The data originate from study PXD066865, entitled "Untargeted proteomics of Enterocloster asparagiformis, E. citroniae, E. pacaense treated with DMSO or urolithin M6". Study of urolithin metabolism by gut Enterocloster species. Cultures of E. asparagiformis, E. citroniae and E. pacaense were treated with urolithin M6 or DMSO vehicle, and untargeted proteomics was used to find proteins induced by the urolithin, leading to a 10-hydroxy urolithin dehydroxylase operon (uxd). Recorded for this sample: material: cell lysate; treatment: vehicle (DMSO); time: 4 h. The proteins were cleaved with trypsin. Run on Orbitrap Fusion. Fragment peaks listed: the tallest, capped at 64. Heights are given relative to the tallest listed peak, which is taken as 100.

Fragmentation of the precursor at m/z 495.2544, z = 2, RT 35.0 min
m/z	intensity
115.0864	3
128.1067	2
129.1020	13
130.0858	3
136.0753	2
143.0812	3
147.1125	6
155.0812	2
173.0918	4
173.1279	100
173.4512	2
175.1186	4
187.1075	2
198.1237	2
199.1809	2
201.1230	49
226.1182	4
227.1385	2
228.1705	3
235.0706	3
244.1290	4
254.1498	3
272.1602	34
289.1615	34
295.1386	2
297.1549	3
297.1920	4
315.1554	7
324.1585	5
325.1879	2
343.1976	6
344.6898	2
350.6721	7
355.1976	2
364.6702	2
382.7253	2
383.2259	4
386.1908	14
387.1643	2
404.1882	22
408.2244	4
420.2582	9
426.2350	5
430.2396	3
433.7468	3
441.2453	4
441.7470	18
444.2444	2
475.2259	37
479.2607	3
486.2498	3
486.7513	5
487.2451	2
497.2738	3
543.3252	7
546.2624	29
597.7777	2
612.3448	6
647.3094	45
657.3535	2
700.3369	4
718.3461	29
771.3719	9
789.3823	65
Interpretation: SIAATAAN[+0.9840]GGR, probability 99%
Modified residues: deamidation on N8
Calculated monoisotopic mass: 988.4938 Da
Precursor mass error: +0.5 ppm
Explained intensity: 81%
Taxon: Enterocloster hominis
Precursor neutral mass: 988.494 Da
Order not shown by the fragments: S1-I2
Peak labels:
175.1186 y1
289.1615 y3
404.1882 y4
475.2259 y5
546.2624 y6
647.3094 y7
324.1585 y7^2
718.3461 y8
789.3823 y9
201.1230 b2
272.1602 b3
343.1976 b4
444.2444 b5
387.1643 y4-NH3
315.1554 y7-H2O^2
700.3369 y8-H2O
350.6721 y8-H2O^2
771.3719 y9-H2O
386.1908 y9-H2O^2
254.1498 b3-H2O
325.1879 b4-H2O
426.2350 b5-H2O
497.2738 b6-H2O
173.1279 a2
486.2498 precursor-H2O^2
115.0864 AA-CO internal
143.0812 AA internal
155.0812 AT-H2O internal
173.0918 AT internal
226.1182 AAT-H2O internal
244.1290 AAT internal